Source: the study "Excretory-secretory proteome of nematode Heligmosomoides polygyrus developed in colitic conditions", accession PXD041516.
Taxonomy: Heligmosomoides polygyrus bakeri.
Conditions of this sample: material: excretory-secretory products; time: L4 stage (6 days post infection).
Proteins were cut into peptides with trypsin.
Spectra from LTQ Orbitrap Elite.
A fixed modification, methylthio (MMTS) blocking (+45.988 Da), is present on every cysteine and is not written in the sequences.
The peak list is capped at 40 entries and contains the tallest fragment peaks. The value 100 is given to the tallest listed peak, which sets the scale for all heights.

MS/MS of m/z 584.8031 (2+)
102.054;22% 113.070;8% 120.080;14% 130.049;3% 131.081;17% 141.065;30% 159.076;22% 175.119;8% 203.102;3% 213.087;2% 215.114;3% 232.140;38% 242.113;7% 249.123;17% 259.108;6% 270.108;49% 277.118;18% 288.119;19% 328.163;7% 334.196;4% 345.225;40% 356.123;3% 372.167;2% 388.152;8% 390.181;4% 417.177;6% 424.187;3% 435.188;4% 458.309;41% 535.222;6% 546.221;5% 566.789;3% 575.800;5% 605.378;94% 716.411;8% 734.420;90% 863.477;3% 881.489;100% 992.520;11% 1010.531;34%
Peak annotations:
y(7) 881.489
y(5) 605.378
y(6) 734.420
b(3)-18 270.108
y(4) 458.309
y(3) 345.225
y(2) 232.140
y(8) 1010.531
b(2)-18 141.065
b(2) 159.076
E immonium 102.054
b(3) 288.119
internal EF 277.118
internal EF-28 249.123
a(2) 131.081
F immonium 120.080
y(8)-18 992.520
y(6)-18 716.411
y(1) 175.119
internal EF-18 259.108
b(4)-18 417.177
precursor-18(2+) 575.800
b(5)-18 546.221
b(4) 435.188
internal FEF 424.187
y(7)-18 863.477
y(2)-17 215.114
Candidates: {"GTEFEFLLGR": "almost certain"}
PTMs: none
Chemical formula: C54H81N13O16
Mass error: -0.7 ppm
Matched intensity: 92%
Bonds covered: 8 of 9
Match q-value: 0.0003
Organism: Heligmosomoides polygyrus
Observed mass: 1167.592 Da
Order not shown by the fragments: G1-T2